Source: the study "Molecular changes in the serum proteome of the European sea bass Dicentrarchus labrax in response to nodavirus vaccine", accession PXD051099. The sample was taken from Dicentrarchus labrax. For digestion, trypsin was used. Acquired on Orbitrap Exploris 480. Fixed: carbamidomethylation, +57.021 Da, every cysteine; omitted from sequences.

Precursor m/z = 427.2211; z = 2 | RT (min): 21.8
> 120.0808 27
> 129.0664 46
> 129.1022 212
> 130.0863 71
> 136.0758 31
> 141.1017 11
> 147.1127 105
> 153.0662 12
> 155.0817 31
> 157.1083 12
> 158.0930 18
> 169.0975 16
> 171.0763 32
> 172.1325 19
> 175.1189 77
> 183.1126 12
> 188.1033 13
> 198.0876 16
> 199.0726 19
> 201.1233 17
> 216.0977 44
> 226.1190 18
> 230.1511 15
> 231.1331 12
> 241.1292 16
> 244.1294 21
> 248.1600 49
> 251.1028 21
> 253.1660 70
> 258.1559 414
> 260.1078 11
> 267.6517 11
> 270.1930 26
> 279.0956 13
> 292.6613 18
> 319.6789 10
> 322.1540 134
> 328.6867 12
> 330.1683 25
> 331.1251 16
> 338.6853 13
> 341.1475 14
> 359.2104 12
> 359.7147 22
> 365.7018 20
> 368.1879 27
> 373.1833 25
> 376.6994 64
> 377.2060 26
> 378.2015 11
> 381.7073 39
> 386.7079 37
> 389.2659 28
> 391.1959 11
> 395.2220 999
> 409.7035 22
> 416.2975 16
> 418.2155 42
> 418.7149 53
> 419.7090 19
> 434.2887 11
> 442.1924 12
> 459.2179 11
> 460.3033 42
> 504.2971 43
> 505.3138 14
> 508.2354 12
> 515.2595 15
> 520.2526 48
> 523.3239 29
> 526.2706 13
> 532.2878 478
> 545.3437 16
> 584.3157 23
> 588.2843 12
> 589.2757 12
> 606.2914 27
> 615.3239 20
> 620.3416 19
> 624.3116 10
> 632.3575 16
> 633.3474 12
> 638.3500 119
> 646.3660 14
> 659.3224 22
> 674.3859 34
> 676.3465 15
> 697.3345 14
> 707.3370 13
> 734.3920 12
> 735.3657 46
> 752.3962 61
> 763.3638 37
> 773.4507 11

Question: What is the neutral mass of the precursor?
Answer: 852.428 Da; that is (m/z − 1.00728) times 2.

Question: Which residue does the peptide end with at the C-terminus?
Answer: Lysine (K)

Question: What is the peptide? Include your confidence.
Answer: TNDKFTK
Confidence in the match: good
Other contenders: none in contention

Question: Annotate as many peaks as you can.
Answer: 120.0808: immonium F, 129.1022: y1-H2O, 130.0863: y1-NH3, 147.1127: y1, 188.1033: a2, 198.0876: b2-H2O, 199.0726: b2-NH3, 216.0977: b2, 230.1511: y2-H2O, 231.1331: y2-NH3, 244.1294: internal-DK, 248.1600: y2, 319.6789: y5(2+), 331.1251: b3, 368.1879: y6-NH3(2+), 376.6994: y6(2+), 378.2015: y3-NH3, 391.1959: internal-DKF, 418.2155: precursor-H2O(2+), 418.7149: precursor-NH3(2+), 442.1924: b4-NH3, 459.2179: b4, 505.3138: y4-H2O, 523.3239: y4, 606.2914: b5, 620.3416: y5-H2O, 638.3500: y5, 707.3370: b6, 735.3657: y6-NH3, 752.3962: y6